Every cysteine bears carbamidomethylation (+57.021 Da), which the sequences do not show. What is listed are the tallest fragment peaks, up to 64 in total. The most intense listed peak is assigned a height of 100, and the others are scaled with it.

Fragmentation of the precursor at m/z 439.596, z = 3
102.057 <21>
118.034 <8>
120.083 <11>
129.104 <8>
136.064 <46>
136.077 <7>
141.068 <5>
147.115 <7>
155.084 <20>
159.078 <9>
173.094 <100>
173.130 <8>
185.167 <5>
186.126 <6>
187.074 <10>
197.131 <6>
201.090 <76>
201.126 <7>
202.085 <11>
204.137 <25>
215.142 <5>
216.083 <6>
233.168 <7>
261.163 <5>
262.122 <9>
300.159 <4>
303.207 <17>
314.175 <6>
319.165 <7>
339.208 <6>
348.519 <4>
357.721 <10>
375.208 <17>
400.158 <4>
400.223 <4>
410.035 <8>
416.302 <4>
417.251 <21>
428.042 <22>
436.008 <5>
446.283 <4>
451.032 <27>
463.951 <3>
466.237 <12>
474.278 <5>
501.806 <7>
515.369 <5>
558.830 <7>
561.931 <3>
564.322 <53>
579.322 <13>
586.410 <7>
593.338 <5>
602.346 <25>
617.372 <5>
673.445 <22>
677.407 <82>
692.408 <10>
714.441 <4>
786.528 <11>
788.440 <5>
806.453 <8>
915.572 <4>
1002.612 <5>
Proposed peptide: ISNSELSAVLRK
Probability: 0.80
Lower-ranked matches: LSNSELSAVLRK - 0.05
Peak labels under the best match: 147.115: y1; 416.302: y3; 515.369: y4; 586.410: y5; 673.445: y6; 786.528: y7; 915.572: y8; 1002.612: y9; 501.806: y9++; 558.830: y10++; 602.346: y11++; 201.126: b2; 129.104: y1-H2O; 593.338: y11-H2O++; 173.130: a2; 102.057: imm E
Further peaks fit a co-eluting peptide: AELFNVGK (2+, m/z 439.25): 201.090: b2; 204.137: y2; 303.207: y3; 314.175: b3; 417.251: y4; 564.322: y5; 677.407: y6; 806.453: y7

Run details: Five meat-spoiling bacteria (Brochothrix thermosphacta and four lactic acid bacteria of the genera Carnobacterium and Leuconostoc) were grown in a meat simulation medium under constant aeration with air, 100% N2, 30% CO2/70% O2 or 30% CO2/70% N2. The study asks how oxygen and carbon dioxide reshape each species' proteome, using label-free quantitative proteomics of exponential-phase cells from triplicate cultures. Sample conditions: material: bacterial cells; medium: meat simulation medium; time: exponential growth phase. Digestion: trypsin. Peptides were fragmented with HCD and the spectra were recorded on Q Exactive HF-X.